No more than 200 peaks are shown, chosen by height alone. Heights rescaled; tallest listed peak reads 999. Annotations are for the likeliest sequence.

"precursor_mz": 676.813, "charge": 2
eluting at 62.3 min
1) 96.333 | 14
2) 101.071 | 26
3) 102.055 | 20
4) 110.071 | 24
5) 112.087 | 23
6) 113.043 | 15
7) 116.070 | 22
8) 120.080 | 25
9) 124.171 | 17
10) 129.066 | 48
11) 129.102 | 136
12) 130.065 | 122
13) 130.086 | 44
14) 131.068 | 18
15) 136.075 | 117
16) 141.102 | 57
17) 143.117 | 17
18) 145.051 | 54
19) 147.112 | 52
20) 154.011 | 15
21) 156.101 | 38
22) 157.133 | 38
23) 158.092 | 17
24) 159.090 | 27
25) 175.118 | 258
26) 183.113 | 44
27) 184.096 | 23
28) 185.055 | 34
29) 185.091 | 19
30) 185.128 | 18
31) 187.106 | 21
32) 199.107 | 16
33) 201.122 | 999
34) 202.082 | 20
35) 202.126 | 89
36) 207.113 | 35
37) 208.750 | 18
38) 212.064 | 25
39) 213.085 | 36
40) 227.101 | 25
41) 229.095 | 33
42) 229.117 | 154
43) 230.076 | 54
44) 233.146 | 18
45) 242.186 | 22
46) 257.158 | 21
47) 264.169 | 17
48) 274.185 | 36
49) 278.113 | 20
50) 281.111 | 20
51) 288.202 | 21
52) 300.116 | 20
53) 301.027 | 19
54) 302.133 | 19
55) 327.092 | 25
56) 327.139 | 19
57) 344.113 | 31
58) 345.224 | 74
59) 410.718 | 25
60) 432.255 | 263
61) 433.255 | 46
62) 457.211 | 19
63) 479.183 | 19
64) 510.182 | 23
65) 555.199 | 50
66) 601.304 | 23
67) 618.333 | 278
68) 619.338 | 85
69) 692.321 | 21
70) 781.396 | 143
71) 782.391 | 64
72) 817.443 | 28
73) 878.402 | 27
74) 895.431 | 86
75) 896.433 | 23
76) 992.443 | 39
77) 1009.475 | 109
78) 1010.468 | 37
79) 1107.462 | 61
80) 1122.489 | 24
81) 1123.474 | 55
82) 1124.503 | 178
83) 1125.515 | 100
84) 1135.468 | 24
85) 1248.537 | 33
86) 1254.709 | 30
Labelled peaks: 175.118 (y(1) +R) | 274.185 (y(2) +V) | 345.224 (y(3) +A) | 432.255 (y(4) +S) | 618.333 (y(5) +W) | 781.396 (y(6) +Y) | 895.431 (y(7) +N) | 1009.475 (y(8) +N) | 1124.503 (y(9) +D) | 229.117 (b(2) +DI) | 158.092 (y(1)-NH3) | 257.158 (y(2)-NH3) | 601.304 (y(5)-NH3) | 878.402 (y(7)-NH3) | 992.443 (y(8)-NH3) | 555.199 (b(5)-NH3) | 201.122 (a(2)) | 202.082 (internal DN-CO) | 230.076 (internal DN) | 278.113 (internal NY) | 112.087 (Imm-R-NH3) | 136.075 (Imm-Y) | 159.090 (Imm-W) | 202.126 (a(2) iso1) | 433.255 (y(4) iso1) | 619.338 (y(5) iso1) | 896.433 (y(7) iso1) | 1125.515 (y(9) iso1)
Best candidate: DIDNNYWSAVR
Assignment confidence: almost certain
PTMs: none | Elemental formula: C59H85N17O20 | Share of listed intensity explained: 65% | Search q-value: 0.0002 | Organism: Nitrospira moscoviensis | Order not fixed by the main ion series: D1-I2

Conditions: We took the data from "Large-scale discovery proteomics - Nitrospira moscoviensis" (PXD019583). The sample was obtained from Nitrospira moscoviensis. Sample conditions: run type: fraction series; strain: M-1; genome: NZ_CP011801.1; material: cells; medium: NOB mineral salts medium with nitrite; setting: membrane bioreactor, steady state; extract: soluble protein fraction, high pH reversed-phase fractionated; fraction: high pH fraction 3. Digest: trypsin. Instrument for these spectra: Q Exactive.